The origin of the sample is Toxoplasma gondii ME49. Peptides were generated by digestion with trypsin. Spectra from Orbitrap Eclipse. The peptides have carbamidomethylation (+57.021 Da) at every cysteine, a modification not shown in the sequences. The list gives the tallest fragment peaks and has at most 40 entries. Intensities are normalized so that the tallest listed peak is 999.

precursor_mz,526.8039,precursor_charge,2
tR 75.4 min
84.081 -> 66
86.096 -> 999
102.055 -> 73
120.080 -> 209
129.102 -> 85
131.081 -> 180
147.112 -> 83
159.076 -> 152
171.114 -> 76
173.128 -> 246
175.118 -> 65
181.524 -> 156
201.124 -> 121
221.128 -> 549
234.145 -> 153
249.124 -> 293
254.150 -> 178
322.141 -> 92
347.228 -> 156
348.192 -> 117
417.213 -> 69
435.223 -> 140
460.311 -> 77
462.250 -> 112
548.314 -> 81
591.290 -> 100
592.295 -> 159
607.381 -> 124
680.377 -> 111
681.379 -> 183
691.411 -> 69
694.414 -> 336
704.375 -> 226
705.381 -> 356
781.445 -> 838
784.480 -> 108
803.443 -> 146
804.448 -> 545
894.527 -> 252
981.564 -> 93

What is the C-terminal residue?
Lysine, i.e. K.

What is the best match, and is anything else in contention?
ASLSSFLLSK 99%

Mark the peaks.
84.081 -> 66 immonium K-NH3
86.096 -> 999 immonium L/I
102.055 -> 73 ?
120.080 -> 209 immonium F
129.102 -> 85 y1-H2O
131.081 -> 180 a2
147.112 -> 83 y1
159.076 -> 152 b2
171.114 -> 76 ?
173.128 -> 246 SL-CO internal
175.118 -> 65 ?
181.524 -> 156 ?
201.124 -> 121 SL internal
221.128 -> 549 ?
234.145 -> 153 y2
249.124 -> 293 ?
254.150 -> 178 b3-H2O
322.141 -> 92 SSF internal
347.228 -> 156 y3
348.192 -> 117 SFL internal
417.213 -> 69 ?
435.223 -> 140 LSSF internal
460.311 -> 77 y4
462.250 -> 112 ?
548.314 -> 81 ?
591.290 -> 100 ?
592.295 -> 159 ?
607.381 -> 124 y5
680.377 -> 111 ?
681.379 -> 183 ?
691.411 -> 69 ?
694.414 -> 336 y6
704.375 -> 226 ?
705.381 -> 356 ?
781.445 -> 838 y7
784.480 -> 108 ?
803.443 -> 146 ?
804.448 -> 545 ?
894.527 -> 252 y8
981.564 -> 93 y9

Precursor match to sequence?
Theoretical m/z = 526.8030, thus error = +1.8 ppm.

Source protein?
SWI2/SNF2 Brahma-like putative (TGME49_278440, S8GAJ1), residues 1184 to 1193.